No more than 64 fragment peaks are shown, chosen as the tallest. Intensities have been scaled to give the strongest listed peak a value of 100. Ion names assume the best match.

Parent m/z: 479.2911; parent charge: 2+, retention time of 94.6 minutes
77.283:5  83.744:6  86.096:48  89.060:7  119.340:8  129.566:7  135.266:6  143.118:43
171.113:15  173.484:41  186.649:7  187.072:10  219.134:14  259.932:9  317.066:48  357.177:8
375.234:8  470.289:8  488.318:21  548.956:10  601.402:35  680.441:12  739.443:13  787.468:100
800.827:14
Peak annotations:
219.134 → y2 +SL
375.234 → y3 +R
488.318 → y4 +L
601.402 → y5 +L
787.468 → y7 +GE
171.113 → b2 +GL
357.177 → b4 +GE
739.443 → b7 +LLR
143.118 → a2
470.289 → p-H2O++
187.072 → int GE
86.096 → L/I immonium
Ranking: {"GLGELLRSL": 0.99}
Modifications: none; Elemental formula: C42H76N12O13; Precursor mass error: +2.3 ppm; Bond coverage: 5 of 8; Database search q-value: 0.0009; Species: Homo sapiens; Order not shown by the fragments: G1-L2, G3-E4, S8-L9

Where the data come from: The sample under study is from Homo sapiens. Recorded for this sample: run type: fraction series; strain: SK-N-MC expressing HLA-A*02:01; material: cells; health: Ewing sarcoma; treatment: untreated; extract: HLA class I peptides (bb7.2 immunoprecipitation); fraction: 4. Note that the peptides were measured with no protease digestion. Mass spectrometer used: Orbitrap Fusion.